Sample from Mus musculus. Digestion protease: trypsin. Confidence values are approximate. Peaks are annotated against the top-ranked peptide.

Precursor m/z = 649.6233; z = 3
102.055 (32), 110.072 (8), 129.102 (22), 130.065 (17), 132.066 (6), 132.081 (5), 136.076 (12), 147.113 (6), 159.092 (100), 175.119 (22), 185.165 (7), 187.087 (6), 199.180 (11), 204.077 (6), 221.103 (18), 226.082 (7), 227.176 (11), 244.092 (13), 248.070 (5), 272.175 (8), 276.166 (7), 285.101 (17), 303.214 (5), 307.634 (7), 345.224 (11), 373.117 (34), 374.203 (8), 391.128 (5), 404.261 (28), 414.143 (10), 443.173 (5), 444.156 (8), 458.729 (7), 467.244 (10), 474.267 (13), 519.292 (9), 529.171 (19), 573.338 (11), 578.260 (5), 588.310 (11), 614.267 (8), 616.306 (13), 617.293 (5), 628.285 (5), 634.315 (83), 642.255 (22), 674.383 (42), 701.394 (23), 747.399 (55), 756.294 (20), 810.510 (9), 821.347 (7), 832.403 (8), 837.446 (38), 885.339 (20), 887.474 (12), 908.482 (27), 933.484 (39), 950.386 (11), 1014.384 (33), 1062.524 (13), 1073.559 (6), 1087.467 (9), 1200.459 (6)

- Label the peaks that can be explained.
  y1 +R at 175.12, y2 +T at 276.17, y3 +K at 404.26, y4 +D at 519.29, y5 +S(fo) at 634.32, y6 +I at 747.40, y6^2+ at 374.20, y7 +W at 933.48, y7^2+ at 467.24, y8 +E at 1062.52, b2 +M(ox)H at 285.10, b3 +E at 414.14, b4 +D at 529.17, b5 +I at 642.26, b6 +N at 756.29, b7 +E at 885.34, b7^2+ at 443.17, b8 +E at 1014.38, b9 +W at 1200.46, y5-H2O at 616.31, y5-NH3 at 617.29, y7-NH3^2+ at 458.73, b2-CH4SO at 221.10, b5-CH4SO at 578.26, b7-CH4SO at 821.35, b8-CH4SO at 950.39, p-CH4SO^3+ at 628.29, internal NE-H2O at 226.08, internal NE at 244.09, immonium E at 102.06, immonium H at 110.07, immonium W at 159.09

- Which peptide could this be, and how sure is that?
  * M(ox)HEDINEEWIS(fo)DKTR - fairly high, 85%
* another sequence or form - very low, 15%